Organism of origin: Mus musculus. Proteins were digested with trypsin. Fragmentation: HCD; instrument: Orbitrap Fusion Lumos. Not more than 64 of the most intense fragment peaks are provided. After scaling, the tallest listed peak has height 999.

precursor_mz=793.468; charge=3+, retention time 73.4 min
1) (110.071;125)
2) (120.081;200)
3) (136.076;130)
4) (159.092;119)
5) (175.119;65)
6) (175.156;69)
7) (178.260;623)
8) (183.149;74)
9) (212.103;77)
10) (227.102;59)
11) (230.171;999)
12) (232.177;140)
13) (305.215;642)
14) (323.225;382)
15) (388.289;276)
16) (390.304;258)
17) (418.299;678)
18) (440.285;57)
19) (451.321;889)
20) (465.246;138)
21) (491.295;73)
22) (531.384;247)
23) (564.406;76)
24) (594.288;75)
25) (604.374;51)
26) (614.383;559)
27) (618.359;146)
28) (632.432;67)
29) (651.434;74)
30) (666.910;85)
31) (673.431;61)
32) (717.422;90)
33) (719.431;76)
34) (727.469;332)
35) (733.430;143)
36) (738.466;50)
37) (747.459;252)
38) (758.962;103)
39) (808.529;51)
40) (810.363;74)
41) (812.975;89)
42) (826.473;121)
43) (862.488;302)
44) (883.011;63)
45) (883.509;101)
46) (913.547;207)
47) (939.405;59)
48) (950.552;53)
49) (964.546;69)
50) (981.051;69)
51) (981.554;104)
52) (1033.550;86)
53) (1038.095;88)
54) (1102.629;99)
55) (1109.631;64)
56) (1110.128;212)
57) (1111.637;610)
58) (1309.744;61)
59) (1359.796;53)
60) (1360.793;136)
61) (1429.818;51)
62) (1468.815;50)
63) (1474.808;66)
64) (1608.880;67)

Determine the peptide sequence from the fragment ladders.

The precursor ion (m/z 793.468, charge 3+) has a neutral mass of 2377.382 Da.

Series: y; read from: C-terminus; start: water plus a proton (19.018):
y1 451.321: +432.303 = K(+304.21)
y2 614.383: +163.062 = Y
y3 727.469: +113.086 = L/I
y4 913.547: +186.078 = W
Going from the last y ion to the whole peptide (MH+): 1464.84 = a gap that this step does not resolve

Here is the b series, read from the N-terminus and starting from a proton (1.007):
b1 418.299: +417.292 = L/I with the terminal +304.21
b2 531.384: +113.085 = L/I
b3 632.432: +101.048 = T
b4 747.459: +115.027 = D
b5 862.488: +115.029 = D
b7 1033.550: +171.062 = a gap, perhaps G + N

The complement of y 913.547 lies 432.30 from b 1033.550: K(+304.21)

Together the steps give (tmtpro)-LLTDD[171.062 Da]K(tmtpro)WLYK(tmtpro), with each open stretch written as its mass. Read L as L or I.

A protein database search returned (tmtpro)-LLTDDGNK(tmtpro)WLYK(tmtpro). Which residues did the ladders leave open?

171.062: GN, 171.064 by calculation
Total: 2377.383 Da calculated, 2377.382 Da from the precursor.

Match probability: 0.99
Labelled peaks: Imm-Y at 136.076, Imm-W at 159.092, intact tag at 305.215, a1 at 390.304, b1 at 418.299, y1 at 451.321, b2 at 531.384, int(GNK(tmtpro)) at 604.374, y2 at 614.383, b3 at 632.432, y5 2+ at 673.431, y3 at 727.469, b8 2+ at 733.430, b4 at 747.459, y7 2+ at 758.962, b9 2+ at 826.473, b5 at 862.488, b10 2+ at 883.011, b10 2+ 13C at 883.509, y4 at 913.547, b11 2+ at 964.546, y11 2+ at 981.051, y11 2+ 13C at 981.554, b7 at 1033.550